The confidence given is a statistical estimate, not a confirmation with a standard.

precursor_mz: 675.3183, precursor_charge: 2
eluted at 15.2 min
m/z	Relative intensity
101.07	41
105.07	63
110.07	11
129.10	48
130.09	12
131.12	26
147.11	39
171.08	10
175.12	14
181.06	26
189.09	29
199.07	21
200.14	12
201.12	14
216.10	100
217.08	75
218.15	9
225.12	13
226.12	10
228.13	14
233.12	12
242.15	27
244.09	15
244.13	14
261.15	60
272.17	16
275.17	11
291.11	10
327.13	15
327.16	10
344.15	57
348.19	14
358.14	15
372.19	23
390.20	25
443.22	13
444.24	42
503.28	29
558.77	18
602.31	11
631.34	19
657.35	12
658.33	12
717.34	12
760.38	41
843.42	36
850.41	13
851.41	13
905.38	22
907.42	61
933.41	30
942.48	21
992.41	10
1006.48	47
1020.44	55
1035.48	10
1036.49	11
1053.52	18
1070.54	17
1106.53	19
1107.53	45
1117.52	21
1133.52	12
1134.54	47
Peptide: SQQVM[+15.9949]EQLENK (prob. 0.99)
Modifications: oxidation on M5
Elemental formula: C54H92N16O22S
Mass error: -5.4 ppm
Intensity explained: 55%
Bonds covered: 9 of 10
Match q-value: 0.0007
Annotated peaks:
147.11,y1+
261.15,y2+
390.20,y3+
503.28,y4+
631.34,y5+
760.38,y6+
907.42,y7+
1006.48,y8+
1134.54,y9+
216.10,b2+
344.15,b3+
443.22,b4+
129.10,y1-H2O+
130.09,y1-NH3+
244.13,y2-NH3+
372.19,y3-H2O+
843.42,y7-CH4SO+
942.48,y8-CH4SO+
1070.54,y9-CH4SO+
1117.52,y9-NH3+
558.77,y9-H2O++
199.07,b2-NH3+
327.13,b3-NH3+
200.14,int(QV-CO)
228.13,int(QV)
242.15,int(QL)
244.09,int(EN)
101.07,imm(Q)

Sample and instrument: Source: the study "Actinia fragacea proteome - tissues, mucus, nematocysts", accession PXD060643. Species of origin: Actinia fragacea. Sample details: extract: SDT buffer protein extract, trypsin digest. Proteolysis: trypsin. Tandem mass spectra were obtained on Q Exactive HF by means of HCD fragmentation.